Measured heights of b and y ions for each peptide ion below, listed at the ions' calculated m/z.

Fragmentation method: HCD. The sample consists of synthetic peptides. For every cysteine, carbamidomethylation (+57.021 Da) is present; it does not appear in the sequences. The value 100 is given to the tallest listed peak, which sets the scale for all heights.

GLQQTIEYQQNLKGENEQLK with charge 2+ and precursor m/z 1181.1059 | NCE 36
147.113/7% "y1", 171.113/29% "b2", 260.197/17% "y2", 299.171/54% "b3", 388.255/14% "y3",
427.230/7% "b4", 517.298/5% "y4", 528.278/21% "b5", 631.341/25% "y5", 760.384/15% "y6",
817.405/100% "y7", 945.500/50% "y8", 1058.584/29% "y9", 1172.627/30% "y10", 1300.686/13% "y11",
1428.744/7% "y12", 1591.807/19% "y13", 1720.850/6% "y14"

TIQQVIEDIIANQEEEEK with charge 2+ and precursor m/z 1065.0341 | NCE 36
147.113/27% "y1", 215.139/82% "b2", 276.155/43% "y2", 343.198/100% "b3", 405.198/19% "y3",
471.256/100% "b4", 534.241/68% "y4", 570.325/45% "b5", 663.283/53% "y5", 791.342/38% "y6",
905.385/83% "y7", 976.422/94% "y8", 1089.506/64% "y9", 1317.617/30% "y11", 1446.659/26% "y12",
1559.744/35% "y13"

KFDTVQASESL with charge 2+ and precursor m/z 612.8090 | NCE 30
132.102/39% "y1", 219.134/100% "y2", 276.171/2% "b2", 296.160/1% "b5++", 348.177/6% "y3",
360.190/11% "b6++", 391.198/9% "b3", 395.708/7% "b7++", 435.209/5% "y4", 439.224/3% "b8++",
492.245/6% "b4", 503.746/1% "b9++", 506.246/5% "y5", 547.262/5% "b10++", 591.314/29% "b5",
634.304/6% "y6", 719.372/26% "b6", 790.409/36% "b7", 877.441/17% "b8", 1006.484/39% "b9",
1093.516/13% "b10"

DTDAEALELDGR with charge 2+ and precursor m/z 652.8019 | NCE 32
175.119/4% "y1", 217.082/28% "b2", 232.140/66% "y2", 332.109/47% "b3", 347.167/15% "y3",
403.146/22% "b4", 460.251/30% "y4", 532.189/11% "b5", 589.294/55% "y5", 603.226/11% "b6",
702.378/67% "y6", 716.310/2% "b7", 773.415/100% "y7", 902.458/66% "y8", 973.495/38% "y9",
1088.522/32% "y10"

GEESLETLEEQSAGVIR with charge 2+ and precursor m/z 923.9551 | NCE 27
175.119/12% "y1", 187.071/16% "b2", 288.203/19% "y2", 316.114/13% "b3", 387.271/5% "y3",
403.146/11% "b4", 444.293/25% "y4", 515.330/17% "y5", 516.230/12% "b5", 601.822/1% "y11++",
602.362/30% "y6", 645.273/12% "b6", 722.886/2% "y13++", 730.421/33% "y7", 746.320/12% "b7",
766.402/1% "y14++", 830.923/1% "y15++", 859.463/51% "y8", 988.506/100% "y9", 1101.590/53% "y10",
1117.490/3% "b10", 1202.638/82% "y11", 1245.548/2% "b11", 1331.680/64% "y12", 1444.764/11% "y13",
1531.796/7% "y14"

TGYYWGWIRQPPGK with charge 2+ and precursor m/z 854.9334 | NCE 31
147.113/5% "y1", 159.076/5% "b2", 204.134/2% "y2", 301.187/18% "y3", 322.140/71% "b3",
398.240/86% "y4", 485.203/14% "b4", 491.285/1% "y8++", 519.796/5% "y9++", 526.298/4% "y5",
592.288/2% "b9++", 612.835/28% "y10++", 656.317/7% "b10++", 671.282/12% "b5", 682.399/34% "y6",
694.367/28% "y11++", 704.844/4% "b11++", 728.304/9% "b6", 753.370/2% "b12++", 775.899/14% "y12++",
781.881/2% "b13++", 795.484/29% "y7", 804.410/6% "y13++", 914.383/5% "b7", 981.563/25% "y8",
1027.467/3% "b8", 1038.584/100% "y9", 1183.568/20% "b9", 1224.664/66% "y10", 1311.627/40% "b10",
1387.727/19% "y11", 1408.680/2% "b11", 1562.754/2% "b13"

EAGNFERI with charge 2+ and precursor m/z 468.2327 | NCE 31
132.102/8% "y1", 201.087/11% "b2", 258.108/2% "b3", 282.661/3% "y4++", 288.203/51% "y2",
417.246/61% "y3", 564.314/97% "y4", 678.357/21% "y5", 735.378/100% "y6", 806.416/18% "y7"

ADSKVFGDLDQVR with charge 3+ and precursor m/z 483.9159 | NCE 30
175.119/15% "y1", 187.071/20% "b2", 259.140/2% "y4++", 274.187/14% "y2", 315.682/6% "y5++",
402.198/3% "b4", 402.246/46% "y3", 501.267/13% "b5", 517.273/100% "y4", 588.822/5% "y10++",
630.357/27% "y5", 632.338/22% "y11++", 648.335/6% "b6", 689.852/11% "y12++", 705.357/3% "b7",
745.384/11% "y6", 802.405/32% "y7", 820.384/34% "b8", 933.468/2% "b9", 949.474/39% "y8",
1048.542/21% "y9"

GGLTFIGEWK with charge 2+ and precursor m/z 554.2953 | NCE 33
115.050/5% "b2", 147.113/22% "y1", 228.134/41% "b3", 329.182/39% "b4", 333.192/89% "y2",
390.208/3% "y6++", 440.732/2% "y7++", 462.235/9% "y3", 476.250/10% "b5", 519.256/100% "y4",
589.334/2% "b6", 632.340/99% "y5", 779.409/97% "y6", 880.456/94% "y7", 993.540/3% "y8"

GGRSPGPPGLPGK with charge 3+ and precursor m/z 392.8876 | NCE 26
147.113/3% "y1", 204.134/3% "y2", 228.122/2% "b5++", 256.632/7% "b6++", 271.151/7% "b3",
284.676/4% "y6++", 301.187/52% "y3", 305.159/35% "b7++", 333.203/16% "y7++", 353.685/2% "b8++",
358.183/3% "b4", 382.196/2% "b9++", 414.271/3% "y4", 455.236/4% "b5", 471.293/7% "y5",
512.258/100% "b6", 568.345/67% "y6", 609.310/3% "b7", 665.398/3% "y7", 763.385/2% "b9"

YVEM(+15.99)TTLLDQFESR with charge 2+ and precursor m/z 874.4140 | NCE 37
175.119/20% "y1", 262.151/52% "y2", 263.139/44% "b2", 391.194/11% "y3", 392.182/22% "b3",
538.262/19% "y4", 666.321/100% "y5", 781.348/57% "y6", 894.432/63% "y7", 1007.516/41% "y8",
1108.563/42% "y9", 1209.611/38% "y10", 1356.646/2% "y11", 1485.689/2% "y12"

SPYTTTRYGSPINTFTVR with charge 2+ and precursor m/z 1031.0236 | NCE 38
175.119/100% "y1", 185.092/50% "b2", 274.187/20% "y2", 348.155/35% "b3", 375.235/15% "y3",
449.203/20% "b4", 522.303/15% "y4", 623.351/10% "y5", 662.830/10% "b12++", 705.878/10% "y12++",
719.852/5% "b13++", 737.394/15% "y6", 756.402/10% "y13++", 807.400/30% "b7", 857.450/10% "y15++",
947.531/50% "y8", 987.508/15% "y17++", 1027.484/15% "b9", 1034.563/25% "y9", 1091.584/60% "y10",
1114.516/30% "b10", 1254.648/65% "y11", 1324.653/15% "b12", 1438.696/10% "b13"